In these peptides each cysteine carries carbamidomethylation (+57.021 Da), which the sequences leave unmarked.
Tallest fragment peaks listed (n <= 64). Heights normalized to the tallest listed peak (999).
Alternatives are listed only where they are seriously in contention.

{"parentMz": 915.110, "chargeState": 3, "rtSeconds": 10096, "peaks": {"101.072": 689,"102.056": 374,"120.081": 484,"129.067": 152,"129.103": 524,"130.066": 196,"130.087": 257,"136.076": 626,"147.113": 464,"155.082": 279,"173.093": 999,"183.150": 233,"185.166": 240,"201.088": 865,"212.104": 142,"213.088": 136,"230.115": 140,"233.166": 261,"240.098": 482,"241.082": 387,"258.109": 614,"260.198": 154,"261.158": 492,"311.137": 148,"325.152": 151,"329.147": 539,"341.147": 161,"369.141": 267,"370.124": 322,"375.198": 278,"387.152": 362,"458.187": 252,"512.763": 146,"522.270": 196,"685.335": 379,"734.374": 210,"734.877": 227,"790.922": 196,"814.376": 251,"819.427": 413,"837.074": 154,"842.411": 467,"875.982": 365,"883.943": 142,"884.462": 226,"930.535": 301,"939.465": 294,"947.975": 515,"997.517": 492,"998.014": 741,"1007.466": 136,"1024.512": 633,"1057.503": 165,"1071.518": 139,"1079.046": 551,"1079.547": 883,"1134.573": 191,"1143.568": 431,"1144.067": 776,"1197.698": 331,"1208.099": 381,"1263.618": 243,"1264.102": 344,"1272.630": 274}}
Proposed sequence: AEQEEYVQEGIRWTPIEYFNNK
Reliability: 0.70
Close rivals: AEQEEYVQEGIRWTPIQ[Deamidated]YFNNK [0.20]
More than one sequence is compatible with the scan.
Peak assignments (top candidate):
101.072: Q immonium
102.056: E immonium
120.081: F immonium
129.103: y1-H2O
130.087: y1-NH3
136.076: Y immonium
147.113: y1
173.093: a2
201.088: b2
230.115: int(EQ-CO)
240.098: int(EQ-H2O)
258.109: int(EQ)
261.158: y2
311.137: b3-H2O
329.147: b3
369.141: int(EQE-H2O)
375.198: y3
387.152: int(EQE)
458.187: b4
512.763: y8++
522.270: y4
685.335: y5
734.374: y11++
734.877: y11++ isotope
790.922: y12++
814.376: y6
819.427: y13++
883.943: y14++
939.465: y15-NH3++
947.975: y15++
997.517: y16++
998.014: y16++ isotope
1024.512: y8
1079.046: y17++
1079.547: y17++ isotope
1134.573: y18-H2O++
1143.568: y18++
1144.067: y18++ isotope
1208.099: y19++
1263.618: y20-NH3++

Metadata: Species: Homo sapiens. Protease used: trypsin. Fragmented by HCD.